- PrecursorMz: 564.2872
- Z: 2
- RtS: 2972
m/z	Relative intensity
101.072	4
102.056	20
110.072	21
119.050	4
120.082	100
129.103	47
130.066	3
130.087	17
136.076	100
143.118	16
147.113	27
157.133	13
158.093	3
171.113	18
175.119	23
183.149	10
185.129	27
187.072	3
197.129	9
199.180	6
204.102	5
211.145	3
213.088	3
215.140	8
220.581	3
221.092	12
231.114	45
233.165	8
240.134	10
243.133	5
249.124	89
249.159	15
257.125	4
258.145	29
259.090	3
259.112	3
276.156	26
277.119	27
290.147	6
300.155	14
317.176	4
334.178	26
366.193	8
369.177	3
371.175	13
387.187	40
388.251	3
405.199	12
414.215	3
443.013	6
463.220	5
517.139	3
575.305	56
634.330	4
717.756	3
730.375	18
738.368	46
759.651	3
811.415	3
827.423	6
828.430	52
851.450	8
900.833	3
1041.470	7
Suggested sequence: EFIYGLEEK
Match confidence: high
Chemical formula: C53H78N10O17; Theoretical neutral mass: 1126.5546 Da; Backbone bonds with an ion: 6 of 8; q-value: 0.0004; Protein match: NAD-dependent protein deacetylase (cobB, A0A0B7H155); Position in protein: 72-80; Neutral mass: 1126.560 Da; Order not shown by the fragments: E1-F2, G5-L6
Interpreted peaks: 102.06 a1, 120.08 immonium F, 129.10 y1-H2O, 130.09 y1-NH3, 136.08 immonium Y, 143.12 int GL-CO, 147.11 y1, 171.11 int GL, 215.14 int LE-CO, 221.09 int YG, 243.13 int LE, 249.12 a2, 258.15 y2-H2O, 276.16 y2, 277.12 b2, 300.16 int GLE, 334.18 int IYG, 387.19 y3-H2O, 405.20 y3, 463.22 int YGLE, 575.31 y5, 738.37 y6, 851.45 y7

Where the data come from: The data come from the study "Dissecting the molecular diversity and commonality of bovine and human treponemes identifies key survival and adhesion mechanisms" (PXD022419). Conditions of this sample: material: cell pellet. The protease used was trypsin. For these measurements the instrument was Q Exactive.